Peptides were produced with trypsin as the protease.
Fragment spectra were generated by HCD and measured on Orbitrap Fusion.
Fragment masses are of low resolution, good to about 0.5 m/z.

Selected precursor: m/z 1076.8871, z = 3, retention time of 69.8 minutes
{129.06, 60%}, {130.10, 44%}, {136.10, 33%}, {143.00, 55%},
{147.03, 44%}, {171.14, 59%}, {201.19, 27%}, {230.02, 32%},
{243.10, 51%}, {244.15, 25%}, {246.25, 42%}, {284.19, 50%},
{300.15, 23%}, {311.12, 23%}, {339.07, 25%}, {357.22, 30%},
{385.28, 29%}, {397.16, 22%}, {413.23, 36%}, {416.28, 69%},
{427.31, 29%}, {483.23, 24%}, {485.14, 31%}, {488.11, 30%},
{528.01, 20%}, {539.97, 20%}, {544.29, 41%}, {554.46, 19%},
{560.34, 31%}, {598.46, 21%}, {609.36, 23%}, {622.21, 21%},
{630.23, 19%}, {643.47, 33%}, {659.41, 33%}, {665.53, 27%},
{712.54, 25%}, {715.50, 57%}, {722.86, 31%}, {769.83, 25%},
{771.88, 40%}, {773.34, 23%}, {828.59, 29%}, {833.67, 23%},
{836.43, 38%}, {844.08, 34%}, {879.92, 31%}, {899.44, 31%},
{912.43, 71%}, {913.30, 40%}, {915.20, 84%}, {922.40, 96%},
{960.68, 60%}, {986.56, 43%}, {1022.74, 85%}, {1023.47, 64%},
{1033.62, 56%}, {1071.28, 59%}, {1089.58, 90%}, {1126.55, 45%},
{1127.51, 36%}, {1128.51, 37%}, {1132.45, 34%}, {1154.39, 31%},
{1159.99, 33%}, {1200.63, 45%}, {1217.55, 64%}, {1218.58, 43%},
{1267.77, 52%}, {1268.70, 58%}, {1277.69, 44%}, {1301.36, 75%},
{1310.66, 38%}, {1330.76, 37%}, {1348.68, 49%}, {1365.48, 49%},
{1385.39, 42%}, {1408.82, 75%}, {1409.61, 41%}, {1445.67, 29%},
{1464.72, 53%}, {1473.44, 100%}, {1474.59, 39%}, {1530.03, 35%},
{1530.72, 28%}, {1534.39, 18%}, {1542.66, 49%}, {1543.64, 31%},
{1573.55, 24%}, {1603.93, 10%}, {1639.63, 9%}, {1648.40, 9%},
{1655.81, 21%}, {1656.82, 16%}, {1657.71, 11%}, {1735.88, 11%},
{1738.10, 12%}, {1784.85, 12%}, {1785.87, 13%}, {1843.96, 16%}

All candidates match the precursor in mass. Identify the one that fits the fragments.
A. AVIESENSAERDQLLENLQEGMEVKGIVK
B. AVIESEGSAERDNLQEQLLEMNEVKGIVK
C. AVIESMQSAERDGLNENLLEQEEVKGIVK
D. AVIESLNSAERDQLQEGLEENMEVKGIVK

A = AVIESENSAERDQLLENLQEGMEVKGIVK. Matched b and y ion counts: 29 for A, 17 for B, 13 for C and 13 for D.

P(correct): 99%
Labelled peaks: y1 = 147.03, y2 = 246.25, y4 = 416.28, y5 = 544.29, y6 = 643.47, y9 = 960.68, y10 = 1089.58, y11 = 1217.55, y11^2 = 609.36, y12 = 1330.76, y15^2 = 844.08, y24^2 = 1365.48, y25^2 = 1408.82, y26^2 = 1473.44, y27^2 = 1530.03, b2 = 171.14, b3 = 284.19, b4 = 413.23, b13^2 = 715.50, b14 = 1542.66, b14^2 = 771.88, b15 = 1655.81, b15^2 = 828.59, b16 = 1784.85, y1-18 = 129.06, a2 = 143.00, a4 = 385.28, y21^2 or y11-17 = 1200.63, y11 13C = 1218.58, b14 13C = 1543.64, b15 13C = 1656.82, b16 13C = 1785.87